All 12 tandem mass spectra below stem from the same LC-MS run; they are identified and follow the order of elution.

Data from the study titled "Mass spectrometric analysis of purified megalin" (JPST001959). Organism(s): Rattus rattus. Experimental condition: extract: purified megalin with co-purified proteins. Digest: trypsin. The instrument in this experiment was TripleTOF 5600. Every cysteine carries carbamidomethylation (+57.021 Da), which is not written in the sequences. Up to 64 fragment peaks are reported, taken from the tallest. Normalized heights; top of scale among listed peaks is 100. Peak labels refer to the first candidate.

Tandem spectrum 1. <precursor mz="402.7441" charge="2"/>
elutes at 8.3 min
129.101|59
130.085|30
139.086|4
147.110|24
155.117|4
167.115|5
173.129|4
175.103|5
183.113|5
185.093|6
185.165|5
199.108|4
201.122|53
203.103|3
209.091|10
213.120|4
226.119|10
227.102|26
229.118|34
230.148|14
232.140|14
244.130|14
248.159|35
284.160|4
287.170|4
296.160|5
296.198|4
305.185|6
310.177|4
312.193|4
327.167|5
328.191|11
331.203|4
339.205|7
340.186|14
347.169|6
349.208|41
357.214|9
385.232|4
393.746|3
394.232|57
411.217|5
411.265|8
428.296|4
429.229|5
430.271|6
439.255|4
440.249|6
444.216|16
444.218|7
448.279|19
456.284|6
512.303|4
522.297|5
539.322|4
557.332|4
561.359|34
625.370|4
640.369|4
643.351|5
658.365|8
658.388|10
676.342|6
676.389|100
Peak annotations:
y6: 676.39
precursor-NH3++: 394.23
VT internal: 201.12
y3: 349.21
y2: 248.16
DL internal: 229.12
y5: 561.36
y1-NH3: 130.09
b2-NH3: 227.10
y4: 448.28
b2: 244.13
y2-H2O: 230.15
b3-NH3: 340.19
b2-H2O: 226.12
b6: 658.39
b3: 357.21
b3-H2O: 339.21
TT-H2O internal: 185.09
b4: 456.28
y4-H2O: 430.27
VT-H2O internal: 183.11
b4-NH3: 439.26
b5-H2O: 539.32
b5: 557.33
y3-H2O: 331.20
b6-H2O: 640.37
VT-CO internal: 173.13
precursor-H2O++: 393.75
TT internal: 203.10
Candidate: KDLVTTK
How sure: almost certain
Other possibilities: none

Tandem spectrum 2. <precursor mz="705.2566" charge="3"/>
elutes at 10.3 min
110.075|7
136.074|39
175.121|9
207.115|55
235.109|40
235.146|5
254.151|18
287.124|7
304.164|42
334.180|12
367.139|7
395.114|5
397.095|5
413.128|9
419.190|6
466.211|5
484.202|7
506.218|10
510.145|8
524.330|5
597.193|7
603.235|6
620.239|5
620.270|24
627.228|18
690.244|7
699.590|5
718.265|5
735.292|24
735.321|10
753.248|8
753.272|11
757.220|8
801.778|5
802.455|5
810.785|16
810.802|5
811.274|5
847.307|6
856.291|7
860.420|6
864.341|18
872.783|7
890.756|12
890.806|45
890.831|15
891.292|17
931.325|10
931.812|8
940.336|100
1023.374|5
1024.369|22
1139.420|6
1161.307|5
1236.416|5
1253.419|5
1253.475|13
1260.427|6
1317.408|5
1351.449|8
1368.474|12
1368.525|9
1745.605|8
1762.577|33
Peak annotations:
y15++: 940.34
a2: 207.12
y14++: 890.81
y2: 304.16
b2: 235.11
imm Y: 136.07
y14-H2O: 1762.58
y5: 620.27
y6: 735.29
y8: 1024.37
y10++: 627.23
y7: 864.34
y13++: 810.79
b3: 334.18
y11: 1368.47
y12++: 753.27
y4: 506.22
y15-H2O++: 931.33
CDH internal: 413.13
y1: 175.12
y15-NH3++: 931.81
y11-NH3: 1351.45
imm H: 110.08
b11++: 690.24
HDN internal: 367.14
y3: 419.19
y9: 1139.42
y5-NH3: 603.24
y7-NH3: 847.31
precursor-NH3+++: 699.59
y13-H2O++: 801.78
y10-NH3: 1236.42
y6-NH3: 718.27
Candidate: AYVCDHDNDCEDNSDER
How sure: almost certain
Other possibilities: none

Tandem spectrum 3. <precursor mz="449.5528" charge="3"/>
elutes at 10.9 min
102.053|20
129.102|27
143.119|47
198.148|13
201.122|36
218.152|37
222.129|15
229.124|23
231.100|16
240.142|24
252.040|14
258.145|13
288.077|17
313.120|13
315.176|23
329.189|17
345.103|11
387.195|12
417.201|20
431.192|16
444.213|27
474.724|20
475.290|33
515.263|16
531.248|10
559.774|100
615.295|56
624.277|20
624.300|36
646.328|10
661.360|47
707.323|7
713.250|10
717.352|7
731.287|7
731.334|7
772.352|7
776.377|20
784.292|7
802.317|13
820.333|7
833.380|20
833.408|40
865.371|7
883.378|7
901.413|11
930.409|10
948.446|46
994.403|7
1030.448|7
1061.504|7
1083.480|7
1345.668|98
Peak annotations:
y11++: 559.77
y12-H2O++: 615.30
y6: 661.36
y9: 948.45
y8: 833.41
y2: 218.15
a2: 201.12
y12++: 624.30
y4: 475.29
y1-H2O: 129.10
GEKE internal: 444.21
b2: 229.12
y9++: 474.72
y8++: 417.20
y7: 776.38
y3-H2O: 329.19
a3: 258.15
y9-H2O: 930.41
y10: 1061.50
Candidate: VEGLDGDGEKEAK
How sure: almost certain
Other possibilities: none

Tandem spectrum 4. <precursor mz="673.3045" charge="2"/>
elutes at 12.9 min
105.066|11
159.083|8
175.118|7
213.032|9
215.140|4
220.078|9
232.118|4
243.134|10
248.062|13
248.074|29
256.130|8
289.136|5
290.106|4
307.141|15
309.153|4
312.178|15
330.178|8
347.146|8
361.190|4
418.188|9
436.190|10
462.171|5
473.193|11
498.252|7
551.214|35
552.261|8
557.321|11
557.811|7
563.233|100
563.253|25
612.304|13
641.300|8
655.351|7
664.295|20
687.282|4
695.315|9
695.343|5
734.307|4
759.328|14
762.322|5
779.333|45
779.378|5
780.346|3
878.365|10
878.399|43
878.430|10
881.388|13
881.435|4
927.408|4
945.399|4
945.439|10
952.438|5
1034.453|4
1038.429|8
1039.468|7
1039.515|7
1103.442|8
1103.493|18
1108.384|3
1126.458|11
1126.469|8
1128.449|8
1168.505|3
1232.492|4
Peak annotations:
precursor-H2O++: 664.30
y2: 312.18
y6: 759.33
b2: 243.13
precursor-CH4SO++: 641.30
y4: 498.25
y1: 175.12
y9-CH4SO: 1039.47
y8-CH4SO: 952.44
a2: 215.14
b6: 734.31
y7: 945.40
y10: 1232.49
y10-CH4SO: 1168.51
Candidate: IESAWM(ox)NGEHR
How sure: highly likely
Other possibilities: none

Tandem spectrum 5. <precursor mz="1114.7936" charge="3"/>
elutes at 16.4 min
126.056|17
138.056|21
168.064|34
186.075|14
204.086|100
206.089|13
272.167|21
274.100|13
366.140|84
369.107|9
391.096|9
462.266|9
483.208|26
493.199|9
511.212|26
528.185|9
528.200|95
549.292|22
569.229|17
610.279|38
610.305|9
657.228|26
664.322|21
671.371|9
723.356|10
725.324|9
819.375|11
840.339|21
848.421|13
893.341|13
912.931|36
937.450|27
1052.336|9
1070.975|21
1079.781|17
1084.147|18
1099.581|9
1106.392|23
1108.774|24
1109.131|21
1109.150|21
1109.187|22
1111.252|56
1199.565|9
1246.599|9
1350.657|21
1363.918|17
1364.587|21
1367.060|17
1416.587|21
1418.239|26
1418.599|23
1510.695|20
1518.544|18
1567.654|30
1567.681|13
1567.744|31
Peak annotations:
b5: 610.28
y16++: 912.93
y8: 937.45
b4: 511.21
precursor-H2O+++: 1108.77
y5: 549.29
precursor-NH3+++: 1109.13
y6: 664.32
b7: 840.34
y19++: 1070.98
y12: 1350.66
y25++: 1416.59
y13: 1510.70
b13: 1518.54
y24++: 1367.06
y14: 1567.68
DDC internal: 391.10
y4: 462.27
b4-H2O: 493.20
b6: 725.32
Candidate: VCNHVDDCSDNSDEKGCGINECLDSSISR
How sure: highly likely
Other possibilities: none

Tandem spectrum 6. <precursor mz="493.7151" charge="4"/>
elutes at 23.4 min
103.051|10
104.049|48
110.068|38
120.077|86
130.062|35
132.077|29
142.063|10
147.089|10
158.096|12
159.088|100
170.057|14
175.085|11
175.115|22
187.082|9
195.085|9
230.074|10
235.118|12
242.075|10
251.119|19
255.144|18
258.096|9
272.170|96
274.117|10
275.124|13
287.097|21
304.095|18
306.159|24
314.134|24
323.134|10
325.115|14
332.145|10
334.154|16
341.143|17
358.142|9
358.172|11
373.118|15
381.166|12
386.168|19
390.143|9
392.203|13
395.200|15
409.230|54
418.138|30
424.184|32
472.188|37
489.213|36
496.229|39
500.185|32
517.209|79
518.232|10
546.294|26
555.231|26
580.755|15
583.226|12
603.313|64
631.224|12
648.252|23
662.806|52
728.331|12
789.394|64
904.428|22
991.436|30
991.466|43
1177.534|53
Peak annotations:
y2: 272.17
b5: 517.21
y5: 603.31
y6: 789.39
y3: 409.23
y9: 1177.53
y10++: 662.81
y8++: 496.23
precursor-H2O++++: 489.21
b5-NH3: 500.19
b4: 418.14
y8: 991.44
y4: 546.29
FW-CO internal: 306.16
b6: 648.25
y7: 904.43
GDN internal: 287.10
GDNV internal: 386.17
y2-NH3: 255.14
b3: 304.10
FW internal: 334.15
y6++: 395.20
y9-NH3++: 580.76
y3-NH3: 392.20
HH internal: 275.12
HP internal: 235.12
WGH internal: 381.17
b6-NH3: 631.22
y11++: 728.33
WS internal: 274.12
GHH internal: 332.15
a4: 390.14
Candidate: MGDNVMFWSDWGHHPR
How sure: almost certain
Other possibilities: none

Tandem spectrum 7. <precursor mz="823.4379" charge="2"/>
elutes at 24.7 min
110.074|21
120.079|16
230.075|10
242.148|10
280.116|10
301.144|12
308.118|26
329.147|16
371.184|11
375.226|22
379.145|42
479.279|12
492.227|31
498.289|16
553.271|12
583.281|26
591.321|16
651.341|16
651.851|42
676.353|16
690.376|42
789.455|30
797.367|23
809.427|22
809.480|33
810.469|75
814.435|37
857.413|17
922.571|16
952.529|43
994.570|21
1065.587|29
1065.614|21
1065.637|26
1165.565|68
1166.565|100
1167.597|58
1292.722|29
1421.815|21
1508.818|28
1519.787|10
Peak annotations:
y8: 952.53
y6: 690.38
precursor-H2O++: 814.44
y7: 789.46
y9: 1065.59
y11: 1292.72
y13: 1508.82
imm H: 110.07
b7: 857.41
y5: 591.32
b6-H2O: 676.35
Candidate: HSENILYVVSETVR
How sure: almost certain
Other possibilities: none

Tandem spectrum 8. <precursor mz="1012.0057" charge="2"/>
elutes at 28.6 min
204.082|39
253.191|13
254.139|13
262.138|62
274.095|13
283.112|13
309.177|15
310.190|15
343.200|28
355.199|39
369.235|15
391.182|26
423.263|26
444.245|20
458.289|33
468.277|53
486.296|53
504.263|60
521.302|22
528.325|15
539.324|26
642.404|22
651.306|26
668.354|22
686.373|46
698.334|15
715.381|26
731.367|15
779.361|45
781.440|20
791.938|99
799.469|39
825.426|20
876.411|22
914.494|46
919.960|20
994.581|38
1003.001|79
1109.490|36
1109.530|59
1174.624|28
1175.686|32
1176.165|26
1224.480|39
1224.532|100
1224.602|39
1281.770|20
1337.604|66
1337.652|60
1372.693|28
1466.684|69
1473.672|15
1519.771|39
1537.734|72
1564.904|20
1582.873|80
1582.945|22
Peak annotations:
y10: 1224.53
precursor-H2O++: 1003.00
y11: 1337.60
y2: 262.14
y4: 504.26
b5-H2O: 468.28
b5: 486.30
b9: 914.49
b7: 686.37
y6: 779.36
b4-H2O: 355.20
b8: 799.47
y9: 1109.49
b13: 1372.69
y3: 391.18
b6-H2O: 539.32
y5: 651.31
b7-H2O: 668.35
y15++: 876.41
b8-H2O: 781.44
Candidate: LASTLAELDGCLQM(ox)LEDK
How sure: almost certain
Other possibilities: none

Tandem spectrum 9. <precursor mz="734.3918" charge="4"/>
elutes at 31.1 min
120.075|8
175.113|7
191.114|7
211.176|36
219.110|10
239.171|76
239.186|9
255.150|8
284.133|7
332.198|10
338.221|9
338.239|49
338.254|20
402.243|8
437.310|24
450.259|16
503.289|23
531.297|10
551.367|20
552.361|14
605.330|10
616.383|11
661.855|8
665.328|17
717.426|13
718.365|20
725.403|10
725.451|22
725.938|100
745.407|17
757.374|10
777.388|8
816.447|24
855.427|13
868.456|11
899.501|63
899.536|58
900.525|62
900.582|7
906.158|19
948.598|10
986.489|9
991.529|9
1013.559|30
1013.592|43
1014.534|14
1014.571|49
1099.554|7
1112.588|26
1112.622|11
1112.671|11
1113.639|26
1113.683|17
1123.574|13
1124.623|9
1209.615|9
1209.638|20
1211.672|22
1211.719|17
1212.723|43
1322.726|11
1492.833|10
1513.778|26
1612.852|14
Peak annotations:
y14: 1513.78
b10-H2O++: 503.29
y7: 718.37
y26+++: 906.16
y12++: 665.33
y15: 1612.85
y8: 855.43
y25+++: 868.46
b13: 1322.73
b3: 332.20
b15: 1492.83
y14++: 757.37
b2: 219.11
b12++: 605.33
b12: 1209.62
b13++: 661.86
y10: 1099.55
Candidate: AFLTGPHISVADLVAITELMHPVSAGCK
How sure: highly likely
Other possibilities: none

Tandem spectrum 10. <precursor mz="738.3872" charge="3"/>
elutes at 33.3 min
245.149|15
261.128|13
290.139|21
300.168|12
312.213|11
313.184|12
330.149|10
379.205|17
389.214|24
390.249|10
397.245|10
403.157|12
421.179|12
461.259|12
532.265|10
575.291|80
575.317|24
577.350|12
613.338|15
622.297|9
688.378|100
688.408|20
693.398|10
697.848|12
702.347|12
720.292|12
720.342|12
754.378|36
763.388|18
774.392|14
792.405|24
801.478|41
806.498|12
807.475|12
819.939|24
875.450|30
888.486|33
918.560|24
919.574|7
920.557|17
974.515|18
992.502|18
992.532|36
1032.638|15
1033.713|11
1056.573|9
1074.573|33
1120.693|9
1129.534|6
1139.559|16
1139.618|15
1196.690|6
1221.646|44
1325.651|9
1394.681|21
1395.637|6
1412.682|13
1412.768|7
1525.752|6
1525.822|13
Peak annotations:
y5: 688.38
y4: 575.29
y10: 1221.65
y7: 888.49
y9: 1074.57
y3: 389.21
b7: 792.41
b13-H2O: 1394.68
b9-H2O: 974.52
b9: 992.50
b10: 1139.56
b7-H2O: 774.39
b2: 261.13
b13: 1412.68
b5: 622.30
b12: 1325.65
b14: 1525.75
Candidate: YPTPYGITVFGESIIWVDR
How sure: almost certain
Other possibilities: none

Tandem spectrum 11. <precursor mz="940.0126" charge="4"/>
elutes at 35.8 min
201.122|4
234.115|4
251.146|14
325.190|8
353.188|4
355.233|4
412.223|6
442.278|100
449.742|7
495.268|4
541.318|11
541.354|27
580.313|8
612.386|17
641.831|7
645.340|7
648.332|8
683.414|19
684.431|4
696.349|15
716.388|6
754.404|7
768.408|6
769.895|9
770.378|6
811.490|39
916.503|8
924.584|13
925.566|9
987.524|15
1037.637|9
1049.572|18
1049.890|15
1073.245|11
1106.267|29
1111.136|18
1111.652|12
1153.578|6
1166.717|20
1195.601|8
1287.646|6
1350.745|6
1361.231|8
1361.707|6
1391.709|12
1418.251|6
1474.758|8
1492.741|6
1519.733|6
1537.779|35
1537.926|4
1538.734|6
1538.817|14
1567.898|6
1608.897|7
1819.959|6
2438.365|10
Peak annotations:
y4: 442.28
y8: 811.49
b30++: 1537.78
y5: 541.35
y7: 683.41
y6: 612.39
b10: 987.52
b2: 251.15
y9: 924.58
y24: 2438.37
y10: 1037.64
b12++: 580.31
b9: 916.50
b9-H2O++: 449.74
b6: 645.34
PSVQ internal: 412.22
b7: 716.39
b26-H2O++: 1287.65
b15-H2O: 1519.73
y15: 1567.90
b4-H2O++: 201.12
Candidate: LHPAPEATVAATCAFPSVQAAVDSTVQILQAAVPVAR
How sure: highly likely
Other possibilities: none

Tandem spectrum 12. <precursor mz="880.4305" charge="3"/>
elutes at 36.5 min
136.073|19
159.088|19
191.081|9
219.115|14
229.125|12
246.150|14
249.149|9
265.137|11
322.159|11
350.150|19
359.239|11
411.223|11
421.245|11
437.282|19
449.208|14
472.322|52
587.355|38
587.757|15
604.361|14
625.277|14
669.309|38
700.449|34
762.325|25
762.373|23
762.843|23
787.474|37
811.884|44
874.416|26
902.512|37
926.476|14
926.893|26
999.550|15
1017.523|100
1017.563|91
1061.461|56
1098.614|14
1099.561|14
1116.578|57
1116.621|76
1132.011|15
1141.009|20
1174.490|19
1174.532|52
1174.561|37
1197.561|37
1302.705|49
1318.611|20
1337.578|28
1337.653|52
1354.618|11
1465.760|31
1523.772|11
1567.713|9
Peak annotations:
y9: 1017.52
y10: 1116.58
b11: 1174.53
y4: 472.32
b14++: 811.88
y5: 587.36
y7: 787.47
b21++: 1197.56
y12: 1465.76
b12: 1337.58
precursor-H2O+++: 874.42
b16++: 926.89
b13++: 762.33
b20++: 1141.01
YW internal: 350.15
imm Y: 136.07
b11++: 587.76
b20-H2O++: 1132.01
b6: 625.28
y10-NH3: 1099.56
y2-NH3: 229.13
y3: 359.24
Candidate: GLAMDHDTGYIYWVDDSLDLIAR
How sure: highly likely
Other possibilities: none